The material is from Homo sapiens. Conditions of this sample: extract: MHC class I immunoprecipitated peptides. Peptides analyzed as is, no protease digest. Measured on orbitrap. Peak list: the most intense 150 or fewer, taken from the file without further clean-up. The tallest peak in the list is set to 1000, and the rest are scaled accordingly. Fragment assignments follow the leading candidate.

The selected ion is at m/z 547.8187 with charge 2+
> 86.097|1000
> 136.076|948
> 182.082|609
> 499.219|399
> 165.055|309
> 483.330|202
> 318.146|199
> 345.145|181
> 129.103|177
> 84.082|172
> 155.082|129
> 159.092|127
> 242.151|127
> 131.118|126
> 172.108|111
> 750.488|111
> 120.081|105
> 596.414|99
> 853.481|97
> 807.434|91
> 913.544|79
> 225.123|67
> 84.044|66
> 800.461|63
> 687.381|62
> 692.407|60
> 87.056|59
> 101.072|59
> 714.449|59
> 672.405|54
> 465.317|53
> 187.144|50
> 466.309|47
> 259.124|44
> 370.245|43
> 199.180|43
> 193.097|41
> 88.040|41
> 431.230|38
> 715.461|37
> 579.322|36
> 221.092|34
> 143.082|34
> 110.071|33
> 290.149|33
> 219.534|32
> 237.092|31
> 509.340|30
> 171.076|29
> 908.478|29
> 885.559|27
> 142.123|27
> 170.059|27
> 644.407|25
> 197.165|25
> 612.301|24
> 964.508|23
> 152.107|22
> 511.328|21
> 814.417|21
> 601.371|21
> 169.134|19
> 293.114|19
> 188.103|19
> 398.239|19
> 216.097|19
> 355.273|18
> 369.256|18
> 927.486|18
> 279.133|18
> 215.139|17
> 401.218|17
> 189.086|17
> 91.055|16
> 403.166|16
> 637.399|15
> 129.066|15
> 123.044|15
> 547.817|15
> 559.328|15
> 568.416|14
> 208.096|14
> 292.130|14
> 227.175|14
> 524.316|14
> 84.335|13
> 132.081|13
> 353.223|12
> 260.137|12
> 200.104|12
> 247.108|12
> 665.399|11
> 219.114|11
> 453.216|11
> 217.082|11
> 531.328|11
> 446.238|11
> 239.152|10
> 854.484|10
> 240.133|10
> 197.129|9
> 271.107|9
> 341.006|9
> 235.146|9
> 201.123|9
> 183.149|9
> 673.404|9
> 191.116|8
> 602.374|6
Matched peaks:
182.082: y1 +Y
345.145: y2 +Y
499.219: y4 +PG
612.301: y5 +L
853.481: y7 +KL
242.151: b2 +LQ
370.245: b3 +K
483.330: b4 +L
596.414: b5 +L
750.488: b7 +PG
913.544: b8 +Y
964.508: y8-NH3
225.123: b2-NH3
353.223: b3-NH3
465.317: b4-H2O
568.416: a5
885.559: a8
547.817: prec 2+
155.082: internal PG
193.097: internal GY-CO
199.180: internal LL-CO
221.092: internal GY
227.175: internal LL
318.146: internal PGY
355.273: internal KLL
431.230: internal LPGY
84.044: Q-NH3 immonium
84.082: K-NH3 immonium
86.097: L/I immonium
101.072: Q immonium
136.076: Y immonium
854.484: y7 M+1
Likeliest peptide: LQKLLPGYY
Est. probability: 99%
Precursor error: +5.2 ppm | Neutral mass: 1093.623 Da | Residues whose order the peaks leave open: L1-Q2, P6-G7